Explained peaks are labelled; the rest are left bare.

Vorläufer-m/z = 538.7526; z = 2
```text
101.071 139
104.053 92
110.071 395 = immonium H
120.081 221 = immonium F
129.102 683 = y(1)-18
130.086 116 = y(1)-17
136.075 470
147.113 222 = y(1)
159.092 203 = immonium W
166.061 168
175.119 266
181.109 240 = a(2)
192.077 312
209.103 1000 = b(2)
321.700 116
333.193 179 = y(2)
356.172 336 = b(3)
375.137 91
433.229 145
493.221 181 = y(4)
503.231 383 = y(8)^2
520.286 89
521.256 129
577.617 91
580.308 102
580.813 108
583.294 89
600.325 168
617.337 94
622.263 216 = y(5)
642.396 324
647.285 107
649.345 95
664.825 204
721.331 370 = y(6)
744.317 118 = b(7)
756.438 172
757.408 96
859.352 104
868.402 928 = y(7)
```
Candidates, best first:
  AHFVEGCWK (secure, 99%)
Mods: none
Calculated monoisotopic mass: 1075.4909 Da
Mass error: -0.3 ppm
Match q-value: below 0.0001
Organism: Akkermansia muciniphila
Residues the ladder does not order: G6-C7

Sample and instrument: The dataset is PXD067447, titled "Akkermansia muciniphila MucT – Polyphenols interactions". The sample analysed here came from Akkermansia muciniphila ATCC BAA-835. Recorded for this sample: strain: MucT (ATCC BAA-835); material: cells; medium: basal medium; treatment: vehicle control; time: 21 h. The protein sample was treated with trypsin for digestion. Mass spectrometer: Orbitrap Exploris 480. Fragmentation method: HCD.